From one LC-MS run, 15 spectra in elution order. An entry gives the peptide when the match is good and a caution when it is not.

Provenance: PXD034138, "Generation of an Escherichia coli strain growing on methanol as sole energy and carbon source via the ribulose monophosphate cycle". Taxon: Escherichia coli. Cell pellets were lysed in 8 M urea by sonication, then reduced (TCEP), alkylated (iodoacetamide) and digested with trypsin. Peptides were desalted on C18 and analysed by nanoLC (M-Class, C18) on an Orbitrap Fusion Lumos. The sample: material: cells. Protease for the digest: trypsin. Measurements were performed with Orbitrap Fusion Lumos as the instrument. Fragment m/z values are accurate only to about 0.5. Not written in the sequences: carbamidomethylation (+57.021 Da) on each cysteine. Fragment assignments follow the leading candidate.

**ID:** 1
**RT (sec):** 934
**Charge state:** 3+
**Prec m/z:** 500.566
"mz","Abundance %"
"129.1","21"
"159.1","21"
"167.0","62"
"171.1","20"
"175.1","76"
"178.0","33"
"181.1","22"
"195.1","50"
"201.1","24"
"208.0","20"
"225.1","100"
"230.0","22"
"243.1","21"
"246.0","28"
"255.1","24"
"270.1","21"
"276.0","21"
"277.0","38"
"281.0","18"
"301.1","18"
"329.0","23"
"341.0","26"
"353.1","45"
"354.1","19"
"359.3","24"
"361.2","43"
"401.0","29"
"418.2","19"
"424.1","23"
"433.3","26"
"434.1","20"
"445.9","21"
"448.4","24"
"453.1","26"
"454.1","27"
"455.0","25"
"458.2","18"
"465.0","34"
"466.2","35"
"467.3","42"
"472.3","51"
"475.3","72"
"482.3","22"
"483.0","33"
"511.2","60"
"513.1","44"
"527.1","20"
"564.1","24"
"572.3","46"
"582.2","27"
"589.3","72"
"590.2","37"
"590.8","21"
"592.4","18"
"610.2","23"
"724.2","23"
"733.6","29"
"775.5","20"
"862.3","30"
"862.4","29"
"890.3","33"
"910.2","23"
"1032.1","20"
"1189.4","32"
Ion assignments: 175.1 = y1 +R; 361.2 = y3 +SV; 181.1 = y3(2+); 475.3 = y4 +N; 589.3 = y5 +N; 775.5 = y7 +GE; 890.3 = y8 +N[Deamidated]; 445.9 = y8(2+); 225.1 = b2 +SH; 353.1 = b3 +Q; 454.1 = b4 +T; 511.2 = b5 +G; 610.2 = b6 +V; 513.1 = b10(2+); 458.2 = y4-NH3; 572.3 = y5-NH3; 590.2 = y5 13C
Interpretation: SHQTGVN[Deamidated]GENNSVR
How sure: 90%
Other contenders: SHQTGVNGEN[Deamidated]NSVR 5%

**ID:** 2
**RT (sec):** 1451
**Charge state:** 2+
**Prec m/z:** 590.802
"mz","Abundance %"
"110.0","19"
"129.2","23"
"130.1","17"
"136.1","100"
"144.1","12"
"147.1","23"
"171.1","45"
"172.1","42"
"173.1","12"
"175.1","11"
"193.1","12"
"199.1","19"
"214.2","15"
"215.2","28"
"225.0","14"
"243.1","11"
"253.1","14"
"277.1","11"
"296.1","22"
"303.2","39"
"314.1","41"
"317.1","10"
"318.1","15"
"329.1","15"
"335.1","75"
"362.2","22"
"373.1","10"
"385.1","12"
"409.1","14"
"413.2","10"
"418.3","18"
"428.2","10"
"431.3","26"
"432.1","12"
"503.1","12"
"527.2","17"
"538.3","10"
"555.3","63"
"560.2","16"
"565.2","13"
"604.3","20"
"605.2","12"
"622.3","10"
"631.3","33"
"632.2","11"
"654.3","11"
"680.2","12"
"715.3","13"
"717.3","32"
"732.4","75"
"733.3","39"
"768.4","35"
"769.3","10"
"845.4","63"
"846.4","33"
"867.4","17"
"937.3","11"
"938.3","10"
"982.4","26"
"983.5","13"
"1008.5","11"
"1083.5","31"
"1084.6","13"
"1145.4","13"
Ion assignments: 147.1 = y1 +K; 303.2 = y2 +R; 431.3 = y3 +Q; 560.2 = y4 +E; 631.3 = y5 +A; 732.4 = y6 +T; 845.4 = y7 +L; 1008.5 = y8 +Y; 173.1 = b2 +N[Deamidated]G; 129.2 = y1-H2O; 413.2 = y3-H2O; 318.1 = b3-H2O; 604.3 = b6-NH3; 136.1 = immonium Y; 632.2 = y5 13C; 733.3 = y6 13C; 846.4 = y7 13C
Interpretation: N[Deamidated]GYLTAEQRK
How sure: 60%
Other contenders: NGYLTAEQRK selected as M+1 15%; something unlisted 25%

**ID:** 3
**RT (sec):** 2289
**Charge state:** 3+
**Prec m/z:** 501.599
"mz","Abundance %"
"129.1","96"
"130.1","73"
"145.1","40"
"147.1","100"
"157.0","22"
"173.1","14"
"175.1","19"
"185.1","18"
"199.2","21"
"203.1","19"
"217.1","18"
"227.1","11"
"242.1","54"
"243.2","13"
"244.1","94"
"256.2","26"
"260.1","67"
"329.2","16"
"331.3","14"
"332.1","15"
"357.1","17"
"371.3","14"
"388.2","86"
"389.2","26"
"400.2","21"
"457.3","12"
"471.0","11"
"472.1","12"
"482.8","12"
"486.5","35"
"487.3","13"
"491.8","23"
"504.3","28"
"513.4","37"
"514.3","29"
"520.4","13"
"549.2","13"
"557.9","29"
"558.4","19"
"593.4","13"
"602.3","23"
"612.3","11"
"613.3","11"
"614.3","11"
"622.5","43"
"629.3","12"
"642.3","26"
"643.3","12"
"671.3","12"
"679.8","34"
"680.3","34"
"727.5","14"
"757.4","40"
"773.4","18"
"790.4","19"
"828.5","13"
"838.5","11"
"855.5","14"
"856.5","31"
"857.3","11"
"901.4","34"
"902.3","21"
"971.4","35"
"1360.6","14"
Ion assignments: 147.1 = y1 +K; 260.1 = y2 +L; 331.3 = y3 +A; 388.2 = y4 +G; 602.3 = y6 +VN[Deamidated]; 244.1 = y7(3+) +K; 557.9 = y10(2+) +LRD; 679.8 = y12(2+) +DE; 482.8 = y13(3+) +S; 145.1 = b2 +GS; 773.4 = b7; 901.4 = b8 +K; 129.1 = y1-H2O; 242.1 = y2-H2O; 828.5 = y8-NH3; 491.8 = b9-H2O(2+); 622.5 = y11(2+) or b12(2+); 902.3 = b8 13C
Interpretation: GSDELRDKVN[Deamidated]GALK
How sure: 98%
Other contenders: -

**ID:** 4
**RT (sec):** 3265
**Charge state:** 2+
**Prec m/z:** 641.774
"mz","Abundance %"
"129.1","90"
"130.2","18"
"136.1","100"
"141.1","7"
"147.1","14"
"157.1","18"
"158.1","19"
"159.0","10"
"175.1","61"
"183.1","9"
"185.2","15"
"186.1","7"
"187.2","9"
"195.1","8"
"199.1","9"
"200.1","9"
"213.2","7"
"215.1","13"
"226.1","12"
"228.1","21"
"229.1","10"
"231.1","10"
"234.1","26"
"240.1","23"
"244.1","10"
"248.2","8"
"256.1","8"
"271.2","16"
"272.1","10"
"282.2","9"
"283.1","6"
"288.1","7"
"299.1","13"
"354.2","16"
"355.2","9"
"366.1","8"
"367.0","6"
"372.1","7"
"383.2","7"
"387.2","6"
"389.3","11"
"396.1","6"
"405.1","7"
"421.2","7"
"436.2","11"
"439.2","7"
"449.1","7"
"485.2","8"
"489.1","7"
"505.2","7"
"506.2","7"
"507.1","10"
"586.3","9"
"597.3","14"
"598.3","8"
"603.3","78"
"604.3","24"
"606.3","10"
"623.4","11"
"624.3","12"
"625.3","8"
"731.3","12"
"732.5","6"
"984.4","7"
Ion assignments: 147.1 = y1 +K; 248.2 = y2 +T; 436.2 = y4 +GM; 449.1 = y8(2+); 984.4 = y9 +S; 228.1 = b2 +[Carbamyl]-AI; 299.1 = b3 +A; 129.1 = y1-H2O; 231.1 = y2-NH3; 200.1 = a2; 271.2 = a3
Interpretation: [Carbamyl]-AIASDCADGMTK
How sure: 35%
Other contenders: something unlisted 65%

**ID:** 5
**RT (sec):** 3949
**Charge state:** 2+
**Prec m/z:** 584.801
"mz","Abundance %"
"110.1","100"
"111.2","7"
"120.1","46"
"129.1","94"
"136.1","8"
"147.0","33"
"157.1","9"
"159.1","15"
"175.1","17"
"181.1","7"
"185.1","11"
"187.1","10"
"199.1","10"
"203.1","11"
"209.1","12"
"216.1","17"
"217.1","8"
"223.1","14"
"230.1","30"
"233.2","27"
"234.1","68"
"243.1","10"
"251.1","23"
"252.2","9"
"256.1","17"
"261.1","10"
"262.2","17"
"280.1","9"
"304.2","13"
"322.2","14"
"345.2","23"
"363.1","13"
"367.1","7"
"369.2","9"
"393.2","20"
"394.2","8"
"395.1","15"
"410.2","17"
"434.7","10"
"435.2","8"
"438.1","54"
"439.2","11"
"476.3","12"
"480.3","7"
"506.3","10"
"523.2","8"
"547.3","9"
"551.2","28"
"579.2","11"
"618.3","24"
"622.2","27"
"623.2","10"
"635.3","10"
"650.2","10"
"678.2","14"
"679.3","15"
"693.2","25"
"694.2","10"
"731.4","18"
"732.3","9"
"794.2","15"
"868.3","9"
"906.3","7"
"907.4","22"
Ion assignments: 147.0 = y1 +K; 234.1 = y2 +S; 363.1 = y3 +E; 476.3 = y4 +L; 547.3 = y5 +A; 618.3 = y6 +A; 731.4 = y7 +L; 868.3 = y8 +H; 434.7 = y8(2+); 159.1 = b1 +[Carbamyl]-D; 230.1 = b2 +A; 438.1 = b4 +AH; 551.2 = b5 +L; 622.2 = b6 +A; 693.2 = b7 +A; 129.1 = y1-H2O; 216.1 = y2-H2O; 345.2 = y3-H2O; 410.2 = a4; 523.2 = a5; 110.1 = immonium H; 439.2 = b4 13C; 623.2 = b6 13C; 694.2 = b7 13C; 732.3 = y7 13C
Interpretation: [Carbamyl]-DAAHLAALESK
How sure: 90%
Other contenders: -

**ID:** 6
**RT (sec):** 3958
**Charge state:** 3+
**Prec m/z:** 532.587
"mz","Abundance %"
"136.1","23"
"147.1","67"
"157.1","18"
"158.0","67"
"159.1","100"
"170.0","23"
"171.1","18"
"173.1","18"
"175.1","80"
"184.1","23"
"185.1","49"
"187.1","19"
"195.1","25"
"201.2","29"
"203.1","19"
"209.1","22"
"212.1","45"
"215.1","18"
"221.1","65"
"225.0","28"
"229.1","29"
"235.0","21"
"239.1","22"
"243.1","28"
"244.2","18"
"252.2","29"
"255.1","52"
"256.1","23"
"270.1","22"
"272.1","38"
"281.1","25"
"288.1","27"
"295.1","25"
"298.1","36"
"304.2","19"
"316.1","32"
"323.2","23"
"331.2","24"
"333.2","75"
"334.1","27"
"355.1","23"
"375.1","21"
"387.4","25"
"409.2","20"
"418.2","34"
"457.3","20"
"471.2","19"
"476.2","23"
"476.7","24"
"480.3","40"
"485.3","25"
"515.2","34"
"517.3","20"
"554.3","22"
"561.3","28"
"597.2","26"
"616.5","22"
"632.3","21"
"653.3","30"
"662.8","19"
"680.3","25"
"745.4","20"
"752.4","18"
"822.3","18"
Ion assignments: 147.1 = y1 +K; 333.2 = y2 +W; 480.3 = y3 +F; 680.3 = y5 +SL; 662.8 = y12(2+); 158.0 = b1 +[Carbamyl]-N; 272.1 = b2 +N; 632.3 = b12(2+); 316.1 = y2-NH3; 255.1 = b2-NH3; 457.3 = b5 or y7-H2O(2+); 159.1 = immonium W
Interpretation: [Carbamyl]-NNAGGHANHSLFWK
How sure: 90%
Other contenders: -

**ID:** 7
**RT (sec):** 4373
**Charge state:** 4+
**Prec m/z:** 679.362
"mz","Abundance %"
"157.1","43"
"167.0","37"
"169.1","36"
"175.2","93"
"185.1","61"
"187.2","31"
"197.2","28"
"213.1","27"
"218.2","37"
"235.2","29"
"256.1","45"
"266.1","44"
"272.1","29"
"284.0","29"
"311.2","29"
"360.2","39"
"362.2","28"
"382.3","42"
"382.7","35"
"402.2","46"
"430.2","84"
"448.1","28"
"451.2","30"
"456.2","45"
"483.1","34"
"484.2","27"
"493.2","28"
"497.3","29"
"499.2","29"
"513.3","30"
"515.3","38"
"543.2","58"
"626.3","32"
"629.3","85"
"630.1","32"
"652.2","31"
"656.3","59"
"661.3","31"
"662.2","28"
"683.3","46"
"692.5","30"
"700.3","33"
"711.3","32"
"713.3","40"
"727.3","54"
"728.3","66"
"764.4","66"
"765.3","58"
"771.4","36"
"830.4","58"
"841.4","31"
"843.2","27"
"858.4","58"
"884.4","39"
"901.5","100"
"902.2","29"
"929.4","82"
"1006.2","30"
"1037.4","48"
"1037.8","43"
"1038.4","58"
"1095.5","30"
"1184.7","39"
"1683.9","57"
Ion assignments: 175.2 = y1 +R; 656.3 = y6; 713.3 = y7 +G; 841.4 = y8 +K; 1037.4 = y10 +PV; 652.2 = y12(2+) +QH; 902.2 = y17(2+); 402.2 = b3 +RNM; 515.3 = b4 +I; 629.3 = b5 +N; 728.3 = b6 +V; 157.1 = y1-H2O; 497.3 = b4-H2O; 630.1 = b5 13C
Interpretation: RNMINVALNN[Deamidated]GTLQHPVKGVHTGSR
How sure: 70%
Other contenders: RNMINVALN[Deamidated]NGTLQHPVKGVHTGSR 15%; RNMINVALNNGTLQ[Deamidated]HPVKGVHTGSR 5%

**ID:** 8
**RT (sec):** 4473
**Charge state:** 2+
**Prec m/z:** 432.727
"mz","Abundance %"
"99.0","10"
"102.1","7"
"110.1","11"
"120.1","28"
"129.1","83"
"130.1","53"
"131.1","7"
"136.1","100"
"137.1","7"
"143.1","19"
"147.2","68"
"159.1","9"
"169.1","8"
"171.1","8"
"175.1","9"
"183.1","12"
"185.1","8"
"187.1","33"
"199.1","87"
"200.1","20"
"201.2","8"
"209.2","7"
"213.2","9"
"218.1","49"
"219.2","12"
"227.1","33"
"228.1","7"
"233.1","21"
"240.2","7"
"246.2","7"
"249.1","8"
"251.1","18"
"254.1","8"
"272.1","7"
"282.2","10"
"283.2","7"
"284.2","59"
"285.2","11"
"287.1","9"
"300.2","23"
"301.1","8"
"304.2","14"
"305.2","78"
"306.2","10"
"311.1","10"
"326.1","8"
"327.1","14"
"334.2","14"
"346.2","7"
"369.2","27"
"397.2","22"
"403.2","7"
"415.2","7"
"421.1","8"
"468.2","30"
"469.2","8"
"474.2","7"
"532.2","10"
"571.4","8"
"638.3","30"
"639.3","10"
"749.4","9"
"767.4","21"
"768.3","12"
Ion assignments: 147.2 = y1 +K; 218.1 = y2 +A; 305.2 = y3 +S; 468.2 = y4 +Y; 638.3 = y6 +GL; 767.4 = y7 +E; 227.1 = b2 +PE; 284.2 = b3 +G; 397.2 = b4 +L; 129.1 = y1-H2O; 749.4 = y7-H2O; 209.2 = b2-H2O; 199.1 = a2; 369.2 = a4; 532.2 = a5; 136.1 = immonium Y; 469.2 = y4 13C; 639.3 = y6 13C; 768.3 = y7 13C
Interpretation: PEGLYSAK
How sure: 99%
Other contenders: -

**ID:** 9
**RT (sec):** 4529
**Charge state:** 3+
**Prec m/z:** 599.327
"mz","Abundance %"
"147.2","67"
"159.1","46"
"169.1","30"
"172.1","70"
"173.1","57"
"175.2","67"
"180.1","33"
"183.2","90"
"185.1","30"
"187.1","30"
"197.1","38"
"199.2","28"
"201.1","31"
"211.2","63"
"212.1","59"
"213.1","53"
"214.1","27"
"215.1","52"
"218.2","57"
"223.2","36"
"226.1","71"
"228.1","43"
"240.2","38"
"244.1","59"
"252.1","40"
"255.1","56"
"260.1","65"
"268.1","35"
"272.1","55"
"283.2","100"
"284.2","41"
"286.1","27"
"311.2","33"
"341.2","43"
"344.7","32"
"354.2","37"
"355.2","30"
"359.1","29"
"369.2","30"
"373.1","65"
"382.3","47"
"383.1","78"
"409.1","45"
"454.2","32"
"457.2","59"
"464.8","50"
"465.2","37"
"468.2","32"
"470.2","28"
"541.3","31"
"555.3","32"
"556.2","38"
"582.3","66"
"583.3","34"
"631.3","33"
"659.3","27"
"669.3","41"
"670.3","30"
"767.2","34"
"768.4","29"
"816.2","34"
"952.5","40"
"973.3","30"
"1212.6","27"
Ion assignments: 147.2 = y1 +K; 260.1 = y2 +L; 464.8 = y8(2+); 172.1 = b1 +[Carbamyl]-Q; 457.2 = b4 +LGD; 669.3 = b12(2+)
Interpretation: [Carbamyl]-QLGDKPADVRDVAQLK
How sure: 40%
Other contenders: something unlisted 60%

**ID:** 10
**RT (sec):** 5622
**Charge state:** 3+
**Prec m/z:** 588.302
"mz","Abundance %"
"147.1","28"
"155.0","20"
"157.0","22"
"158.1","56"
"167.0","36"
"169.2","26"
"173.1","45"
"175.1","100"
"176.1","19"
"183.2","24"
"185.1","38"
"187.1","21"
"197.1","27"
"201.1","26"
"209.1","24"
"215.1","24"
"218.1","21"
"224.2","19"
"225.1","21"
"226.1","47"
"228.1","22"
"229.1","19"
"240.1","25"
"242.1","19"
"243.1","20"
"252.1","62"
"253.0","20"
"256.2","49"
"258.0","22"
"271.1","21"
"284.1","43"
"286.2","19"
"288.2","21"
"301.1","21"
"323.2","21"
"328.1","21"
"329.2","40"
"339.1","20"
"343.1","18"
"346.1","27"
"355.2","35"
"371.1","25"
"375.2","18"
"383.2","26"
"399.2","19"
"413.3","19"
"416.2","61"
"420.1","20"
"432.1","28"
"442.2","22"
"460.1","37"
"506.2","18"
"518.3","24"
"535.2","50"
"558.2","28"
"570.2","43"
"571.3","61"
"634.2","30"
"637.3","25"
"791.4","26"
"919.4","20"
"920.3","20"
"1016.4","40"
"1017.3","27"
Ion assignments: 175.1 = y1 +R; 288.2 = y2 +L; 416.2 = y3 +K; 791.4 = y6 +EMD; 919.4 = y7 +Q; 460.1 = y7(2+); 1016.4 = y8 +P; 252.1 = b2 +[Carbamyl]-AH; 420.1 = b4 +PA; 535.2 = b5 +D; 634.2 = b6 +V; 157.0 = y1-H2O; 158.1 = y1-NH3; 271.1 = y2-NH3; 399.2 = y3-NH3; 1017.3 = y8 13C
Interpretation: [Carbamyl]-AHPADVLPQEMDKLR
How sure: 90%
Other contenders: -

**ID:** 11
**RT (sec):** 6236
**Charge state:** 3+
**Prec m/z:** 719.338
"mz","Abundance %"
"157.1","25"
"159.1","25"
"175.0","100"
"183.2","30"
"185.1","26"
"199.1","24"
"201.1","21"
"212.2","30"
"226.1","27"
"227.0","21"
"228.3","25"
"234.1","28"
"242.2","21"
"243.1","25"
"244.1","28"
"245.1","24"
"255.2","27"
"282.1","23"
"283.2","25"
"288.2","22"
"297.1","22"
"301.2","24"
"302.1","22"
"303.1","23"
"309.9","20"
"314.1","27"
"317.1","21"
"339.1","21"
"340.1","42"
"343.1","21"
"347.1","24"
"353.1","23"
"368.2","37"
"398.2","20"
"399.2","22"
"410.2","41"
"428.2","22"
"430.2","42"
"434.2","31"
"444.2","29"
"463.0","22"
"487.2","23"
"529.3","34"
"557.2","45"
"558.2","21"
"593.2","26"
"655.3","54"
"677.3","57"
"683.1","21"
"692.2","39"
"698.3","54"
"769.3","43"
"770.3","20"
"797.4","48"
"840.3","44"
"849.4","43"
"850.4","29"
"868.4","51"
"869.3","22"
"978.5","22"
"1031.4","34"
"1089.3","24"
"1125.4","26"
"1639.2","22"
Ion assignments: 175.0 = y1 +R; 303.1 = y2 +K; 434.2 = y3 +M; 282.1 = y4(2+) +E; 677.3 = y5 +N; 339.1 = y5(2+); 849.4 = y7 +GD; 978.5 = y8 +E; 1125.4 = y9 +F; 430.2 = y10(3+) +Y; 557.2 = y14(3+); 487.2 = b3 +[Carbamyl]-TWR; 244.1 = b3(2+); 698.3 = b5 +PN; 399.2 = b6(2+) +V; 868.4 = b7 +A; 1031.4 = b8 +Y; 683.1 = b11(2+) +FEG; 157.1 = y1-H2O; 797.4 = b6 or b13(2+); 159.1 = immonium W; 869.3 = b7 13C
Interpretation: [Carbamyl]-TWRPNVAYFEGDNEMKR
How sure: 70%
Other contenders: something unlisted 30%

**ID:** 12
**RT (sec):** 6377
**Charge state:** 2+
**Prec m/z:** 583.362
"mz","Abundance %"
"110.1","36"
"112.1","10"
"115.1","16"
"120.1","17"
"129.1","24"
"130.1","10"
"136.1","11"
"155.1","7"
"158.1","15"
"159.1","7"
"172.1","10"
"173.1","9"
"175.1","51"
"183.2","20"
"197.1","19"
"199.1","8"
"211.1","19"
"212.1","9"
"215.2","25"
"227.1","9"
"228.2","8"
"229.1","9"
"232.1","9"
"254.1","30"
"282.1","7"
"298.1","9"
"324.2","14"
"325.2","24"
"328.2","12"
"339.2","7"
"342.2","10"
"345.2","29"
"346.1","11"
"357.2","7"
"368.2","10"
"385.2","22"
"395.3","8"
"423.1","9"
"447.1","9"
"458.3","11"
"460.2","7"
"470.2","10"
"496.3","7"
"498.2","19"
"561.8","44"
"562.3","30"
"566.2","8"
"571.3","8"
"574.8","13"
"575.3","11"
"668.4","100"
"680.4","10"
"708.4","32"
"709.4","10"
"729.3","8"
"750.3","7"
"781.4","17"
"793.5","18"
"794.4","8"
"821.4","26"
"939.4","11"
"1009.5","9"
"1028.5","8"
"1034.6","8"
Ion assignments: 175.1 = y1 +R; 232.1 = y2 +G; 345.2 = y3 +I; 458.3 = y4 +I; 571.3 = y5 +L; 668.4 = y6 +P; 781.4 = y7 +I; 115.1 = b1 +[Carbamyl]-A; 172.1 = b2 +G; 229.1 = b3 +G; 385.2 = b4 +R; 498.2 = b5 +I; 708.4 = b7 +PL; 821.4 = b8 +I; 496.3 = b10(2+) +IG; 158.1 = y1-NH3; 328.2 = y3-NH3; 1034.6 = y10-NH3; 155.1 = b2-NH3; 211.1 = b3-H2O; 368.2 = b4-NH3; 357.2 = a4; 470.2 = a5; 680.4 = a7; 793.5 = a8; 709.4 = b7 13C
Interpretation: [Carbamyl]-AGGRIPLIIGR
How sure: 90%
Other contenders: -

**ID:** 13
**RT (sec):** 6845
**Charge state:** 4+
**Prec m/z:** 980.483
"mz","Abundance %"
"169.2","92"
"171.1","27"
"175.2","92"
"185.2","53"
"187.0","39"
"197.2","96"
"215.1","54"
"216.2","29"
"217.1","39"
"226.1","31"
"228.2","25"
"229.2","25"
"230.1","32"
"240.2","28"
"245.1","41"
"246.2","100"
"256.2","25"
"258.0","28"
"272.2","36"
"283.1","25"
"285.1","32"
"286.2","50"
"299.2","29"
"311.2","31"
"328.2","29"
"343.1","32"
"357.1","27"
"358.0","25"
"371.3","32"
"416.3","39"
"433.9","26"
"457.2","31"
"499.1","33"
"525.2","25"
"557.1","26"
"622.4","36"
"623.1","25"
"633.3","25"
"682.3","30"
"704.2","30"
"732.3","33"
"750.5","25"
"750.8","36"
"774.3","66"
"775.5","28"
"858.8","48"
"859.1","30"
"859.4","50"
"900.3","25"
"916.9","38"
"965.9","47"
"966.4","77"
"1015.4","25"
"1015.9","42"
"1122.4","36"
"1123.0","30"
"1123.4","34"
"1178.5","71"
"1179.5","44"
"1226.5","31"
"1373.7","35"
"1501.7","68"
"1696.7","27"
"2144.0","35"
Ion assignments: 175.2 = y1 +R; 246.2 = y2 +A; 416.3 = y4 +GL; 774.3 = y8; 622.4 = y12(2+); 750.8 = y14(2+) +EQ; 859.1 = y16(2+) +TD; 966.4 = y18(2+) +VD; 1015.9 = y19(2+) +V; 1122.4 = y21(2+) +TL; 633.3 = b5; 732.3 = b6 +V; 228.2 = y2-H2O; 229.2 = y2-NH3; 258.0 = b2-H2O; 775.5 = y8 13C
Interpretation: FKDEIVPVMTQSN[Deamidated]GQTLVVDTDEQPRTDASAEGLAR
How sure: 70%
Other contenders: FKDEIVPVMTQSNGQTLVVDTDEQPRTDASAEGLAR selected as M+1 5%; something unlisted 25%

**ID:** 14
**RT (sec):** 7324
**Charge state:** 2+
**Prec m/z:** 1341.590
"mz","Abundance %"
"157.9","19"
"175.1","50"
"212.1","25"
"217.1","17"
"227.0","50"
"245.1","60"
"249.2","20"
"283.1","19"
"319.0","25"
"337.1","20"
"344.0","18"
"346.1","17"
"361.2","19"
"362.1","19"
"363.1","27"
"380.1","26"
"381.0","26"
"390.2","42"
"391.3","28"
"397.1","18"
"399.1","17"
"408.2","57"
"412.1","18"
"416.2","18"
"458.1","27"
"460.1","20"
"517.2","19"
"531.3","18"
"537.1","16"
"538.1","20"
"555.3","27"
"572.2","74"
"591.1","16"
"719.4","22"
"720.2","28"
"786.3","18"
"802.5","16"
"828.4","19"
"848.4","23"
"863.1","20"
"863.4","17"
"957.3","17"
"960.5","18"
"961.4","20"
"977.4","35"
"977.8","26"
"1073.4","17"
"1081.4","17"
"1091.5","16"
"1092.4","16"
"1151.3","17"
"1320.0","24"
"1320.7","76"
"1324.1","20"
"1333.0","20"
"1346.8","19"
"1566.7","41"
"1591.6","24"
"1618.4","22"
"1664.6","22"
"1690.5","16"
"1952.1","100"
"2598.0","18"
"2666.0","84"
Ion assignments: 175.1 = y1 +R; 361.2 = y3 +GE; 572.2 = y5 +PN; 719.4 = y6 +F; 863.4 = y8 +GS; 1091.5 = y10 +DI; 1566.7 = y14; 848.4 = y15(2+) +E; 1081.4 = y19(2+); 157.9 = b2 +[Carbamyl]-GG; 245.1 = b3 +S; 408.2 = b4 +Y; 1320.7 = b12; 1591.6 = b14 +RD; 458.1 = y4-NH3; 555.3 = y5-NH3; 227.0 = b3-H2O; 390.2 = b4-H2O; 217.1 = a3; 380.1 = a4
Interpretation: [Carbamyl]-GGSYIYSSEEGFRDDIGSFPNGER
How sure: 80%
Other contenders: something unlisted 20%

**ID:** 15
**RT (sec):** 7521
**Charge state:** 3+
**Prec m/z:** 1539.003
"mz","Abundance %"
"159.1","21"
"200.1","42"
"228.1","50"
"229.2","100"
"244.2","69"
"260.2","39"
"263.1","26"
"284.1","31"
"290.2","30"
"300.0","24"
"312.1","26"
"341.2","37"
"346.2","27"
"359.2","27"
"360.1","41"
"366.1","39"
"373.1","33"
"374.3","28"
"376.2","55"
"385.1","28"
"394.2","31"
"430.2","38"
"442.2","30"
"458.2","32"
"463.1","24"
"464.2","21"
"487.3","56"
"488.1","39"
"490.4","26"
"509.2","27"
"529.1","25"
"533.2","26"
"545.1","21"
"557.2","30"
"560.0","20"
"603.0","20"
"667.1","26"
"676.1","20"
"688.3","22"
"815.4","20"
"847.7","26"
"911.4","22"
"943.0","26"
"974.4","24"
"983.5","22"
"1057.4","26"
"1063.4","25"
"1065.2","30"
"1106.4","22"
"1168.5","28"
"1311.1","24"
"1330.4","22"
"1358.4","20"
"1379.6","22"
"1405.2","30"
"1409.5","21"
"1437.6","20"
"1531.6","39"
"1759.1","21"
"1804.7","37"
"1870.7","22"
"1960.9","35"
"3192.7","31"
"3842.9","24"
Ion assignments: 260.2 = y2 +IK; 487.3 = y4 +LN; 244.2 = y4(2+); 1063.4 = y9; 1311.1 = y22(2+); 1531.6 = y26(2+); 229.2 = b3 +GGN; 376.2 = b4 +M[Oxidation]; 1106.4 = b20(2+); 1409.5 = b25(2+); 974.4 = y8-H2O; 359.2 = b4-NH3; 458.2 = b5-NH3; 815.4 = b8-H2O; 159.1 = immonium W
Interpretation: GGNM[Oxidation]VDQDWMDSSNPGTWTDESRHPDTQLNYANEFDLNIK selected as M+1
How sure: 35%
Other contenders: GGNMVDQDWM[Oxidation]DSSNPGTWTDESRHPDTQLNYANEFDLNIK selected as M+1 15%; GGNM[Oxidation]VDQDWMDSSNPGTWTDESRHPDTQLN[Deamidated]YANEFDLNIK 5%; something unlisted 45%